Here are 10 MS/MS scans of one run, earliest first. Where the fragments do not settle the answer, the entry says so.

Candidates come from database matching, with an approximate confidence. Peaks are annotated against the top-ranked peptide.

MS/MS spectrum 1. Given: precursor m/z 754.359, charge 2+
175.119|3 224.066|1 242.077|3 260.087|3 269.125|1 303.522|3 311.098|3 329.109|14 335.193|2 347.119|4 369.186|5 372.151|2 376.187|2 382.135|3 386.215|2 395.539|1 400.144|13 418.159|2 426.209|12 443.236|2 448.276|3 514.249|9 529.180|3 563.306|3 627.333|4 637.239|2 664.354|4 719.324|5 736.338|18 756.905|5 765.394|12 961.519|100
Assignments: {"y3 +TSK": 335.193, "y4 +I": 448.276, "y5 +D": 563.306, "y6 +T": 664.354, "y7 +T": 765.394, "y9 +PV": 961.519, "b3 +(+27.99)-SSG": 260.087, "b4 +S": 347.119, "b5 +A": 418.159, "b3-H2O": 242.077, "b4-H2O": 329.109, "b5-H2O": 400.144, "PVTTD internal": 514.249, "PVTTDI internal": 627.333}
Putative IDs: {"(+27.99)-SSGSAEPVTTDITSK": "highly likely"}
Bonds covered: 9 of 14; Taxon: Chlamydomonas reinhardtii; Precursor neutral mass: 1506.703 Da; Residues whose order the peaks leave open: S1-G3, P7-V8, T13-K15

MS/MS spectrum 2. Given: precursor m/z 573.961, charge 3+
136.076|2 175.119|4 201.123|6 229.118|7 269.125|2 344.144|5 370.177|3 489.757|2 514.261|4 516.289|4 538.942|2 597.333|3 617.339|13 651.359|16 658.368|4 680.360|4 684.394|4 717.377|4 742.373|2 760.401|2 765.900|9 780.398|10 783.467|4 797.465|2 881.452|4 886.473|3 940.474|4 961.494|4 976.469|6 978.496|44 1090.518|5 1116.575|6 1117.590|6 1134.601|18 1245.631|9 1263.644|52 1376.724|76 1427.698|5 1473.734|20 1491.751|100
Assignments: {"y1 +R": 175.119, "y4 +NLN": 516.289, "y5 +T": 617.339, "y6 +Y": 780.398, "y7 +T": 881.452, "y8 +P": 978.496, "y8^2": 489.757, "y9 +R": 1134.601, "y10 +E": 1263.644, "y11 +I": 1376.724, "y12 +D": 1491.751, "b2 +(+27.99)-SL": 229.118, "b3 +D": 344.144, "b6 +IER": 742.373, "b8 +PT": 940.474, "y10-H2O": 1245.631, "y11-NH3^2": 680.360, "y12-H2O": 1473.734, "a2": 201.123, "DIER internal": 514.261, "immonium Y": 136.076}
Putative IDs: {"(+27.99)-SLDIERPTYTNLNR": "highly likely"}
Bonds covered: 10 of 13; Precursor neutral mass: 1718.861 Da; Residues whose order the peaks leave open: S1-L2, N11-N13

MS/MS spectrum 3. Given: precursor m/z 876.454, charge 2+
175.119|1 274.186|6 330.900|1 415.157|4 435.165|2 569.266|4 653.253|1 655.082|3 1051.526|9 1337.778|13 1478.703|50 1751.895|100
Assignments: {"y1 +R": 175.119, "y2 +V": 274.186, "b3 +(+27.99)-RDD": 415.157, "b10^2": 569.266, "b13 +LLD": 1478.703, "precursor": 1751.895}
Putative IDs: {"(+27.99)-RDDVTVTAHNLLDVR": "less likely"}
Precursor neutral mass: 1750.893 Da

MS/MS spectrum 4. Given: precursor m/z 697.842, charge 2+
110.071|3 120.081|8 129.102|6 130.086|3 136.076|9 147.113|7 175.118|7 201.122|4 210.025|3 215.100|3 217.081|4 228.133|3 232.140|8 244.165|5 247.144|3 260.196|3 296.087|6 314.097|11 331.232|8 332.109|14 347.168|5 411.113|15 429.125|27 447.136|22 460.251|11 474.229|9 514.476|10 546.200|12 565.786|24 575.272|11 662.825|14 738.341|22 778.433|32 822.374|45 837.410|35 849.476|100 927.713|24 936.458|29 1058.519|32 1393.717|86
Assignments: {"y1 +K": 147.113, "y2 +I": 260.196, "y3 +A": 331.232, "y7": 778.433, "y8 +A": 849.476, "b2 +(+27.99)-ST": 217.081, "b3 +D": 332.109, "b4 +D": 447.136, "b5 +V": 546.200, "y1-H2O": 129.102, "y1-NH3": 130.086, "b3-H2O": 314.097, "b4-H2O": 429.125, "VAG internal": 228.133, "immonium Y": 136.076}
Putative IDs: {"(+27.99)-STDDVAGNLYAIK": "highly likely"}
Bonds covered: 8 of 12; Taxon: Chlamydomonas reinhardtii; Precursor neutral mass: 1393.669 Da; Residues whose order the peaks leave open: S1-T2, G7-Y10

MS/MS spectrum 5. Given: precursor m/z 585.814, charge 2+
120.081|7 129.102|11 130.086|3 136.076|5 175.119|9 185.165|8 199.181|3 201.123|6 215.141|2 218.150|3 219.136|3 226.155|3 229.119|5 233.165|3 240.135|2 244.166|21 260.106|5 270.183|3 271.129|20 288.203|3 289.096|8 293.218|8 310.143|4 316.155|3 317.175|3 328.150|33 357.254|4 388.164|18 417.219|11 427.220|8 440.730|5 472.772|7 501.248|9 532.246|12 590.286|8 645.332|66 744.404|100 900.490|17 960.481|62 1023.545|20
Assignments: {"y2 +PK": 244.166, "y3 +L": 357.254, "y5 +C(+57.02)Q": 645.332, "y6 +V": 744.404, "y8 +GV": 900.490, "b2 +(+27.99)-EL": 271.129, "b3 +G": 328.150, "b4 +V": 427.220, "y1-H2O": 129.102, "y1-NH3": 130.086, "y2-H2O": 226.155, "b3-H2O": 310.143, "VC(+57.02) internal": 260.106, "LGV internal": 270.183, "C(+57.02)Q internal": 289.096, "VC(+57.02)Q internal": 388.164, "VC(+57.02)QL internal": 501.248}
Putative IDs: {"(+27.99)-ELGVVC(+57.02)QLPK": "highly likely"}
Bonds covered: 6 of 9; Taxon: Chlamydomonas reinhardtii; Precursor neutral mass: 1169.613 Da; Residues whose order the peaks leave open: E1-L2, C6-Q7, P9-K10

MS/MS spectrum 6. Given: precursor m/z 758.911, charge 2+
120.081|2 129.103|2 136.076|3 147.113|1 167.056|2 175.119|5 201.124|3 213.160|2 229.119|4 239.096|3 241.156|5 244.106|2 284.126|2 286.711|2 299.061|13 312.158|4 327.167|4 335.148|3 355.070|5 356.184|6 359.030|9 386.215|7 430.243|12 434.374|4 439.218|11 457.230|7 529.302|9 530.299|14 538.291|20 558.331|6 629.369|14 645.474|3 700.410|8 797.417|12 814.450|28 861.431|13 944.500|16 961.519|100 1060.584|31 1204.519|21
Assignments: {"y1 +R": 175.119, "y4 +PAS": 430.243, "y5 +K": 558.331, "y6 +A": 629.369, "y7 +A": 700.410, "y8 +N": 814.450, "y9 +F": 961.519, "y10 +V": 1060.584, "b2 +(+27.99)-VI": 241.156, "b3 +D": 356.184, "b4 +T": 457.230, "y8-NH3": 797.417, "y9-NH3": 944.500, "b4-H2O": 439.218, "b5-H2O": 538.291, "a2": 213.160, "TV internal": 201.124, "ID internal": 229.119, "immonium F": 120.081}
Putative IDs: {"(+27.99)-VIDTVFNAAKPASR": "highly likely"}
Bonds covered: 10 of 13; Taxon: Chlamydomonas reinhardtii; Precursor neutral mass: 1515.807 Da; Residues whose order the peaks leave open: V1-I2, P11-S13

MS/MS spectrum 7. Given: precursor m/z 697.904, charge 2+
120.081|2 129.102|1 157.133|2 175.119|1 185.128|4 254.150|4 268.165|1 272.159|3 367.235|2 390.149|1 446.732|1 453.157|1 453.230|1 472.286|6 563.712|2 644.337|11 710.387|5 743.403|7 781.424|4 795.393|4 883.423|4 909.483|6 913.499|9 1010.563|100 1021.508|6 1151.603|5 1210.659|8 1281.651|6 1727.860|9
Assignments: {"y1 +R": 175.119, "y4 +SPL": 472.286, "y6 +GD": 644.337, "y7 +V": 743.403, "y9 +GI": 913.499, "y12 +SIP": 1210.659, "b2 +AL": 185.128, "b3 +S": 272.159, "b11": 1010.563, "b3-H2O": 254.150, "b4-H2O": 367.235, "a2": 157.133, "IPG internal": 268.165}
Putative IDs: {"ALSIPGIVGDSPLR": "almost certain"}
Bonds covered: 8 of 13; Taxon: Chlamydomonas reinhardtii; Precursor neutral mass: 1393.793 Da; Residues whose order the peaks leave open: A1-L2, I4-P5, G6-I7, G9-D10, P12-L13

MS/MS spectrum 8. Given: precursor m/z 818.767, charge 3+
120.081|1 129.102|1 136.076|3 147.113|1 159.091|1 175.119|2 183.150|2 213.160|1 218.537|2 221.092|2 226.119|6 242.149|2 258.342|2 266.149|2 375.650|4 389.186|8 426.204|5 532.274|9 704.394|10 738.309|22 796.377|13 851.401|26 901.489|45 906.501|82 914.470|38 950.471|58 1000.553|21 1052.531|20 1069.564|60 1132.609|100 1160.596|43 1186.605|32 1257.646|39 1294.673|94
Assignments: none
Putative IDs: unassigned
Precursor neutral mass: 2453.279 Da

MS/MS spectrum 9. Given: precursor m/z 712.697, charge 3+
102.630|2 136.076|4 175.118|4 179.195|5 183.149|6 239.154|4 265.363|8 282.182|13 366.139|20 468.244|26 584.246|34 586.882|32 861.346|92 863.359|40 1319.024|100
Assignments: {"y4": 468.244, "b3 +(+27.99)-AHE": 366.139, "b5 +FA": 584.246, "b8 +GYG": 861.346, "PLA internal": 282.182, "immonium Y": 136.076}
Putative IDs: {"(+27.99)-AHEFAGYGLAGATPLAIFSSK": "about even"}
Precursor neutral mass: 2135.069 Da

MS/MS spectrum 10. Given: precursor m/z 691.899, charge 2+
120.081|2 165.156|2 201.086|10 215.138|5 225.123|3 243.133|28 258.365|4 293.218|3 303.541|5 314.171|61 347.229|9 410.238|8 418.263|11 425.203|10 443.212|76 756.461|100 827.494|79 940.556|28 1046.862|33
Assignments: {"y3 +SLK": 347.229, "y4 +A": 418.263, "y8": 756.461, "y9 +A": 827.494, "b2 +(+27.99)-TL": 243.133, "b3 +A": 314.171, "b4 +E": 443.212, "b2-H2O": 225.123, "b4-H2O": 425.203, "a2": 215.138, "AE internal": 201.086}
Putative IDs: {"(+27.99)-TLAELAGPLAASLK": "highly likely"}
Bonds covered: 7 of 13; Taxon: Chlamydomonas reinhardtii; Precursor neutral mass: 1381.783 Da; Residues whose order the peaks leave open: T1-L2, G7-A10, S12-K14

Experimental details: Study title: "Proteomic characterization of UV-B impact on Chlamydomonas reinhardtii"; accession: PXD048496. The specimen is from Chlamydomonas reinhardtii. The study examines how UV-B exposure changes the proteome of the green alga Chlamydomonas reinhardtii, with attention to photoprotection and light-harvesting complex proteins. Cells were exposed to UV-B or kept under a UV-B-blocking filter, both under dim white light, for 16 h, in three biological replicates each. Cells disrupted with glass beads; membrane-enriched pellet solubilized in SDS/Laemmli, stacked in NuPAGE gel, in-gel trypsin digestion; nanoLC-MS/MS on a C18 column with 120-min gradient, Q Exactive HF, label-free. Proteolysis was carried out with trypsin. Measurements were performed with Q Exactive HF as the instrument.